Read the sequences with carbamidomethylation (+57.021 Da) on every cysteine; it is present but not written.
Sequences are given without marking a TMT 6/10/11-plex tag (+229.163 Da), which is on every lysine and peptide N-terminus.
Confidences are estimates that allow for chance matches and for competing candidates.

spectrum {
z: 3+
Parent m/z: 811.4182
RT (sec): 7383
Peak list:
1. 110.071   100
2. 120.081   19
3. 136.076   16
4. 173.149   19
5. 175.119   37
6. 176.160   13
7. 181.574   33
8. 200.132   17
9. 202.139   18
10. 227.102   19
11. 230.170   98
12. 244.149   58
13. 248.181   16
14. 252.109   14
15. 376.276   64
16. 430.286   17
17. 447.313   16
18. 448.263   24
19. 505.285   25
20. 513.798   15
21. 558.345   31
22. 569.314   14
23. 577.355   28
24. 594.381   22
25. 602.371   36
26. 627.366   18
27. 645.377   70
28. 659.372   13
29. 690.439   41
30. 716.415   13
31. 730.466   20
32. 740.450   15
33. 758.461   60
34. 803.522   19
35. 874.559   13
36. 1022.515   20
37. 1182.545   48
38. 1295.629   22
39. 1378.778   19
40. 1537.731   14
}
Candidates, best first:
- SIQSLHNQICSFEIEIER, probability 99%
Modified residues: only the fixed ones
Molecular formula: C102[13C]4H171N28[15N]O34S
Calculated mass: 2431.2368 Da
Precursor error: -1.7 ppm
Explained intensity: 58%
Backbone bonds with an ion: 11 of 17
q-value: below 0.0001
Species: Mus musculus
Measured neutral mass: 2431.233 Da
Annotated peaks:
imm. H 110.071
imm. F 120.081
y1+ 175.119
whole tag 230.170
int(HN) 252.109
b2+ 430.286
b6++ 448.263
b7++ 505.285
b3+ 558.345
b8++ 569.314
b4-H2O+ 627.366
b4+ 645.377
y5+ 659.372
a5+ 730.466
b5-H2O+ 740.450
b5+ 758.461
y8+ 1022.515
y9+ 1182.545
y10+ 1295.629
y12+ 1537.731

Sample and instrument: Sample organism: Mus musculus. Recorded for this sample: strain: C57BL/6J background; material: hippocampus; time: postnatal day 20; extract: total proteome (phospho-enrichment flow-through), high-pH reversed-phase fraction; tmt mix: 5 control and 5 Ndr1/2 double knockout hippocampi; fraction: high-pH fraction 4. For digestion, trypsin was used. How were the spectra acquired? On Orbitrap Eclipse, using HCD.